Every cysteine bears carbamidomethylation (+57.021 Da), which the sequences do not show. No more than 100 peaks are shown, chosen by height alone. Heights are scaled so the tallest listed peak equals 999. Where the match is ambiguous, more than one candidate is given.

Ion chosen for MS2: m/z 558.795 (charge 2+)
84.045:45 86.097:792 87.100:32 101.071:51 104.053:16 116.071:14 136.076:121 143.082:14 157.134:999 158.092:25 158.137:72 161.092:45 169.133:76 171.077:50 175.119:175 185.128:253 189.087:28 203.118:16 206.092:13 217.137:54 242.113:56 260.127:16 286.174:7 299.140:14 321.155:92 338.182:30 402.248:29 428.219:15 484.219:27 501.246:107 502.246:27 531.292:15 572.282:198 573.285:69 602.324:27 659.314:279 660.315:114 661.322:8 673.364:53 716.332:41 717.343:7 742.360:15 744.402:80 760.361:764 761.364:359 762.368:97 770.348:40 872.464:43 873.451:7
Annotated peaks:
| m/z | ion |
|---|---|
| 175.119 | y_1 +R |
| 402.248 | y_4 +GAV |
| 531.292 | y_5 +E |
| 602.324 | y_6 +A |
| 673.364 | y_7 +A |
| 744.402 | y_8 +A |
| 872.464 | y_9 +Q |
| 158.092 | y_1-NH3 |
| 428.219 | y_9-NH3++ |
| 217.137 | a_2 |
| 84.045 | E-H2O immonium |
| 86.097 | L/I immonium |
| 101.071 | Q immonium |
| 104.053 | M immonium |
| 87.100 | L/I immonium 13C |
Shortlist:
* LMQAAAEGAVR (99%)
Molecular formula: C46H81N15O15S
Calculated mass: 1115.5757 Da
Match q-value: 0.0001
Precursor neutral mass: 1115.575 Da

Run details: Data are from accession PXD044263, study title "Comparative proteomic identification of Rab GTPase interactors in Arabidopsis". Organism(s): Arabidopsis thaliana. Liquid-grown seedling roots treated with NAA; DTSSP crosslinking, microsome solubilisation in CHAPS, anti-GFP magnetic bead co-IP; short SDS-PAGE, in-gel trypsin digestion; C18 nanoLC 60 min gradient, Q Exactive HF, top-12 HCD. The sample: strain: Col-0; material: roots; treatment: naphthyl acetic acid; dose: 5 µM; time: 3 days after treatment (17 days growth); medium: 0.3x Murashige and Skoog, 1% sucrose, liquid; extract: anti-GFP co-immunoprecipitation of crosslinked microsomes. Protease: trypsin.